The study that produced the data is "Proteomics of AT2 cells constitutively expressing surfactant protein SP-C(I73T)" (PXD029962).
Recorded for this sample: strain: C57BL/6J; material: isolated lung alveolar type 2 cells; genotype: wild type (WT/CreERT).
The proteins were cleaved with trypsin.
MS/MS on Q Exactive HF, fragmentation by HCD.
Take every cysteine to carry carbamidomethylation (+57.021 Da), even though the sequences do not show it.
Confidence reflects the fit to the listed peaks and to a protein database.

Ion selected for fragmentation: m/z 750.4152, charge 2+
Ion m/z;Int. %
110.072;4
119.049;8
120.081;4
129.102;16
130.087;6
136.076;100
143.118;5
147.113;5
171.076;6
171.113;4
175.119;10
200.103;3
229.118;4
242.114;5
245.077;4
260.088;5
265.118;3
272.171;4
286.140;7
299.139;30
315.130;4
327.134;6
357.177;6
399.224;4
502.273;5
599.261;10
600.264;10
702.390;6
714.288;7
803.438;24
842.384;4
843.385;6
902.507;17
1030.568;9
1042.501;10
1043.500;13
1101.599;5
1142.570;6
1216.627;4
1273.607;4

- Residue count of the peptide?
  Peptide length = 14 residues.

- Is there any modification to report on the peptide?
  No, none to report.

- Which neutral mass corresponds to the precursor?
  1498.816 Da. Working: subtract the proton mass 1.00728 from the m/z, then multiply by 2.

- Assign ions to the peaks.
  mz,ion
175.119,y1 +R
502.273,y4 +QAQ
702.390,y6 +SI
803.438,y7 +T
902.507,y8 +V
1030.568,y9 +Q
1101.599,y10 +A
1216.627,y11 +D
171.113,b2 +LG
399.224,b4 +LD
143.118,a2
286.140,internal GLD
315.130,internal DAQ
357.177,internal GLDA

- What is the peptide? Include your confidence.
  1. LGLDAQVTSIQAQR (prob. 99%)
Likely co-fragmented peptide: YYTSASGDEMVSLKDYCTR [z=3] - b2 327.134, y4 599.261, y5 714.288, y6 842.384, y8 1042.501